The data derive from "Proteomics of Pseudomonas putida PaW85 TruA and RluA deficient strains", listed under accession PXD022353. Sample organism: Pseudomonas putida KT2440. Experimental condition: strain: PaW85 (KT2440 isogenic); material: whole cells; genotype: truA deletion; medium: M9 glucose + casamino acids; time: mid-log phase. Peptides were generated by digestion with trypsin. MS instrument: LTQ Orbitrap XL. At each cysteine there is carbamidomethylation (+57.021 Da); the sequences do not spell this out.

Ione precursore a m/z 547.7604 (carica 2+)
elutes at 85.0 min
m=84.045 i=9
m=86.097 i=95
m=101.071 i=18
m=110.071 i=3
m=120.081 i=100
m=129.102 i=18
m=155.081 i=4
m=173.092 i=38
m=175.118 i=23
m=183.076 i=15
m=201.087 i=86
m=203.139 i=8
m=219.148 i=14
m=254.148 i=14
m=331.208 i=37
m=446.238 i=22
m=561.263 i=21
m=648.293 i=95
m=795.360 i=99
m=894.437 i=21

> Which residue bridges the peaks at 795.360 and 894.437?
Gap 99.077: valine (V), residue mass 99.068.

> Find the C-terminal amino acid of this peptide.
Arginine, symbol R.

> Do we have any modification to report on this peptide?
No, none.

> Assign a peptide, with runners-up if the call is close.
EAVFSDDGVR
Confidence: 99%
Other contenders: none

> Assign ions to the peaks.
84.045 imm(E-H2O); 120.081 imm(F); 173.092 a2; 175.118 y1; 183.076 b2-H2O; 201.087 b2; 331.208 y3; 446.238 y4; 561.263 y5; 648.293 y6; 795.360 y7; 894.437 y8